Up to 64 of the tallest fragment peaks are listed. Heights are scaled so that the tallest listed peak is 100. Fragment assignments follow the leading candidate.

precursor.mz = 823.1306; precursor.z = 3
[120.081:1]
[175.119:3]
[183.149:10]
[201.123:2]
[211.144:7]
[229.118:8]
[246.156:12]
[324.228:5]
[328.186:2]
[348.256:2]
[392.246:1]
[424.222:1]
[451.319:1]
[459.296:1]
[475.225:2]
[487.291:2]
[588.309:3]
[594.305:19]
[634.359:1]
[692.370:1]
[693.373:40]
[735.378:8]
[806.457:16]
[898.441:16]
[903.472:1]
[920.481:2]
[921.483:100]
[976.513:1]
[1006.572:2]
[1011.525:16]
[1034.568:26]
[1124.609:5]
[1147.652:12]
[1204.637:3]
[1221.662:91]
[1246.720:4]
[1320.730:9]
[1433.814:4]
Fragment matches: imm F 120.08, y1 175.12, int PI-CO 183.15, int LD-CO 201.12, int PI 211.14, int LD 229.12, y2 246.16, int PIL 324.23, int DVL 328.19, b1 392.25, int LYF 424.22, y4 475.23, int PILY 487.29, y5 588.31, b3 594.31, int PILYF 634.36, b4 693.37, y6 735.38, b5 806.46, y7 898.44, b6-H2O 903.47, b6 921.48, a7 1006.57, y8 1011.53, b7 1034.57, y9 1124.61, b8 1147.65, y10-NH3 1204.64, y10 1221.66, b9 1246.72, y11 1320.73, y12 1433.81
Peptide: (tmtpro)-SSDVLDILVPILYFLNDAR [near certain]
Modified residues: a TMTpro tag on the N-terminus
Chemical formula: C108[13C]7H184N24[15N]2O33
Theoretical neutral mass: 2466.3695 Da
Precursor error: +0.2 ppm
Intensity explained: 98%
Neutral mass: 2466.370 Da
Order not fixed by the main ion series: S2-D3, N16-D17

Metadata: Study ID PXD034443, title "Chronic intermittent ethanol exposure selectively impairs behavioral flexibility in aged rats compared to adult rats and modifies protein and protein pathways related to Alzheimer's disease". Sample species: Rattus norvegicus. Conditions of this sample: material: hippocampus; time: young adult (8 weeks old at start); tmt mix: ethanol gavage and water gavage rats; fraction: 24. Digestion was done with trypsin. The mass spectrometer used for acquisition was Q Exactive HF.